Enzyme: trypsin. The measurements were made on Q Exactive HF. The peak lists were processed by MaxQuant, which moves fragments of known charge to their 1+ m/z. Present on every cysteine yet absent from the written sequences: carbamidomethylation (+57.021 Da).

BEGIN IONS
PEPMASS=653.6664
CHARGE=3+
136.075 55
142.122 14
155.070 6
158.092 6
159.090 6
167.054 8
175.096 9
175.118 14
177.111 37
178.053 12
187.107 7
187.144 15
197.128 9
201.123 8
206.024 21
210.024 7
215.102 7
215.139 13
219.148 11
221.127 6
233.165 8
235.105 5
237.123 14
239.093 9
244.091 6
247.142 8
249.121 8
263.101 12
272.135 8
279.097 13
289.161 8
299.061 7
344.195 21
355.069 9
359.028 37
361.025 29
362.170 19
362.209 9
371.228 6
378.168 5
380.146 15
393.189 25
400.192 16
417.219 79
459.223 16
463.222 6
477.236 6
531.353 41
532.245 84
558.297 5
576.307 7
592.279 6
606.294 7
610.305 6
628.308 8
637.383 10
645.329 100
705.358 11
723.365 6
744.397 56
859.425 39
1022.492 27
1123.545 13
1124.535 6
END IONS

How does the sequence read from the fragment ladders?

The precursor appears at m/z 653.6664 with charge 3+; its neutral mass is 1957.977 Da.

y ladder (C-terminus first), start = water + proton (19.018):
y1 175.118: +156.100 = R
y2 289.161: +114.043 = N
y3 417.219: +128.058 = Q
y4 532.245: +115.026 = D
y5 645.329: +113.084 = L/I
y6 744.397: +99.068 = V
y7 859.425: +115.028 = D
y8 1022.492: +163.067 = Y
y9 1123.545: +101.053 = T
The last y ion falls 835.44 short of MH+, which corresponds to a gap that this step does not resolve

The b series goes from the N-terminus, and its starting value is a proton (1.007):
b2 215.139: +214.132 = possibly L/I + T (order not shown)
b3 362.209: +147.070 = F
b5 576.307: +214.098 = possibly D + V (order not shown)
b6 723.365: +147.058 = F

Joining the ladders at b 723.365 and y 1123.545: 113.08 = L/I

Partial sequence: (214.132 Da)F(214.098 Da)FLTYDVLDQNR. Each L may be isoleucine.

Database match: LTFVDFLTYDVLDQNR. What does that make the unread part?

LT weighs 214.132, for the gap of 214.132.
VD weighs 214.095, for the gap of 214.098.
Total: 1957.979 Da calculated, 1957.977 Da from the precursor.

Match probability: 99%
Fragment matches: y1 +R (175.12); y2 +N (289.16); y3 +Q (417.22); y4 +D (532.25); y5 +L (645.33); y6 +V (744.40); y7 +D (859.43); y8 +Y (1022.49); y9 +T (1123.55); b2 +LT (215.14); b3 +F (362.21); b5 +VD (576.31); b6 +F (723.37); y1-NH3 (158.09); y2-NH3 (272.14); y3-NH3 (400.19); y5-NH3 (628.31); y10-NH3^2+ (610.31); b2-H2O (197.13); b3-H2O (344.20); b5-H2O (558.30); b6-H2O (705.36); a2 (187.14); internal-VD-CO (187.11); internal-VD (215.10); internal-FV-CO (219.15); internal-TF-CO (221.13); internal-DQ (244.09); internal-FV (247.14); internal-TF (249.12); internal-DF (263.10); internal-YD (279.10); internal-FVD (362.17); internal-YDV (378.17); internal-TYD (380.15); internal-DFLT (477.24); immonium Y (136.08)